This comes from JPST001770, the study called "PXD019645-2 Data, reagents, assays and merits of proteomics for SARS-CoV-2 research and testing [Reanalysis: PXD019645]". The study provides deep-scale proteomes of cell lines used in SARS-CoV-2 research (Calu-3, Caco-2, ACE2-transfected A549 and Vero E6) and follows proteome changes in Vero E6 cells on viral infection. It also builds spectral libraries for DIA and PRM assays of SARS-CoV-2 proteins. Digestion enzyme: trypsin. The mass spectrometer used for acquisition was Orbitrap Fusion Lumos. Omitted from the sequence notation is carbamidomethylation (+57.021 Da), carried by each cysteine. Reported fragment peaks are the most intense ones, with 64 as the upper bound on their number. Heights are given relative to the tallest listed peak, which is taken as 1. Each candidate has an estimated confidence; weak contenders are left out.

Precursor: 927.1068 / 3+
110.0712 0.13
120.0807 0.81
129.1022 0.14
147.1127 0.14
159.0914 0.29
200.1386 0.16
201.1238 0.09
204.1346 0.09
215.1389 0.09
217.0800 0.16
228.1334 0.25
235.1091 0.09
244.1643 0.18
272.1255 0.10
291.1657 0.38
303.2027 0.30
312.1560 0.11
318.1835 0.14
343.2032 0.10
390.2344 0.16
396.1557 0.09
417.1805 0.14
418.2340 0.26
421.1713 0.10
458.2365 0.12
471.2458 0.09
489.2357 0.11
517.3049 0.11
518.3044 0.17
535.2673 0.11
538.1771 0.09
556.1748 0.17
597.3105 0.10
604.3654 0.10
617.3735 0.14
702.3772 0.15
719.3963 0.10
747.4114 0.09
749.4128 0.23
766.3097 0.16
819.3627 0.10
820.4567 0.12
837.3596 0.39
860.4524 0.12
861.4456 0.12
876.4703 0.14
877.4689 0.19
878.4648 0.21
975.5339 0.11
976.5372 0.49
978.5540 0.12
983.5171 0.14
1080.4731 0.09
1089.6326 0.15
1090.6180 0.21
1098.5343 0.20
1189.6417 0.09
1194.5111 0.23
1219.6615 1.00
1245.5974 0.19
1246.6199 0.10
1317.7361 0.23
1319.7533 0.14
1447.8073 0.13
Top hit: EEHCPLAWGNINLFDYTDTLVSGK
Reliability: 99%
Alternatives: n/a
Precursor mass error: +0.9 ppm; Bond coverage: 16 of 23; Observed mass: 2778.299 Da; Residues whose order the peaks leave open: E1-H3, P5-L6, W8-G9, I11-L13, T19-L20
Fragment ions: y1 (147.1127); y2 (204.1346); y3 (291.1657); y4 (390.2344); y6 (604.3654); y7 (719.3963); y8 (820.4567); y9 (983.5171); y10 (1098.5343); y11 (1245.5974); b3 (396.1557); b4 (556.1748); b6 (766.3097); b7 (837.3596); b9 (1080.4731); b10 (1194.5111); y1-H2O (129.1022); y7-NH3 (702.3772); b4-H2O (538.1771); H immonium (110.0712); F immonium (120.0807); W immonium (159.0914)